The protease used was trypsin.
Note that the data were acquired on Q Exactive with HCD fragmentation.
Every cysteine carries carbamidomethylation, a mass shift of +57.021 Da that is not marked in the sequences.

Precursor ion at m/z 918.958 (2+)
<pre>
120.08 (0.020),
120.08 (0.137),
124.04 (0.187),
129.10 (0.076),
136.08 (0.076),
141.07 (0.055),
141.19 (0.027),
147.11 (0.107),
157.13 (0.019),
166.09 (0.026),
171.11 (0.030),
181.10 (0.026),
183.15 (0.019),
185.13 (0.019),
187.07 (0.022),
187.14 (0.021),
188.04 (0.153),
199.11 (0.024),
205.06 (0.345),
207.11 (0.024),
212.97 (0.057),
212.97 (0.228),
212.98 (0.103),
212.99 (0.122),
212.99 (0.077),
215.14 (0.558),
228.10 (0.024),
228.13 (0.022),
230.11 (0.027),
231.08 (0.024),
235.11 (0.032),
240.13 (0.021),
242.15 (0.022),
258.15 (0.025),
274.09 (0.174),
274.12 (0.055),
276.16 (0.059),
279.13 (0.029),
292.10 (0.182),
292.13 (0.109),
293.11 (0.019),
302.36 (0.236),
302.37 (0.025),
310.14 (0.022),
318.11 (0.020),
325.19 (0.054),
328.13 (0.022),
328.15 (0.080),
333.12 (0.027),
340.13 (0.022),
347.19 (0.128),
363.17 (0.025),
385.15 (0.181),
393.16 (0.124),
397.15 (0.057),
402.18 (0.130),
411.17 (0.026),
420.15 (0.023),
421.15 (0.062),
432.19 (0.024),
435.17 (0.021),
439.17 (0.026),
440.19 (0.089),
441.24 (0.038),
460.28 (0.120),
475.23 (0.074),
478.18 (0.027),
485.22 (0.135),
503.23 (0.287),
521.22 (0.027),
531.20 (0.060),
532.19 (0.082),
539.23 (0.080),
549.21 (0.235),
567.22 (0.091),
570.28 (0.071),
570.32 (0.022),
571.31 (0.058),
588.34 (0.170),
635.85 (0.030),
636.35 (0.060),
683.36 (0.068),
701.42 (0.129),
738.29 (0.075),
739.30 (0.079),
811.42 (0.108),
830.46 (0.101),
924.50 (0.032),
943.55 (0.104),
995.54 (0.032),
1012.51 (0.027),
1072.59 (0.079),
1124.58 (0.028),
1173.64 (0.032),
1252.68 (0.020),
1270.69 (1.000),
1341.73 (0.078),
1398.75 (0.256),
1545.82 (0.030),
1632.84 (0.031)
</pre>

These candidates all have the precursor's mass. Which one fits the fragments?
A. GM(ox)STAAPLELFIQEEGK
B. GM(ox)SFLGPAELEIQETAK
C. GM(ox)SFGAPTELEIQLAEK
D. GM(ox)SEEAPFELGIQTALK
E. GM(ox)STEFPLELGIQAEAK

Option: C; peptide: GM(ox)SFGAPTELEIQLAEK. b and y ions matched to peaks: 5 for A, 7 for B, 20 for C, 5 for D and 6 for E.

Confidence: high, 99%
Identified fragments: F immonium (120.08), y1-H2O (129.10), b2-CH4SO (141.07), y1 (147.11), int. LA-CO (157.13), int. PT-CO (171.11), int. PT-H2O (181.10), int. LA (185.13), int. PT (199.11), b2 (205.06), int. SF-CO (207.11), b3-CH4SO (228.10), int. SF (235.11), int. IQ (242.15), y2-H2O (258.15), b3-H2O (274.09), int. SFG-H2O (274.12), y2 (276.16), b3 (292.10), int. SFG (292.13), int. PTE-H2O (310.14), int. PTE (328.15), y3 (347.19), int. SFGA (363.17), a4 (411.17), b4-H2O (421.15), b5-CH4SO (432.19), b4 (439.17), int. PTEL (441.24), y4 (460.28), b5-H2O (478.18), b6-CH4SO (503.23), a6 (539.23), b6-H2O (549.21), b6 (567.22), int. PTELE (570.28), y5-H2O (570.32), y5-NH3 (571.31), y5 (588.34), y11^2+ (635.85), int. PTELEI (683.36), y6 (701.42), y7 (830.46), y8 (943.55), y9 (1072.59), y10 (1173.64), y11-H2O (1252.68), y11 (1270.69), y12 (1341.73), y13 (1398.75), y14 (1545.82), y15 (1632.84)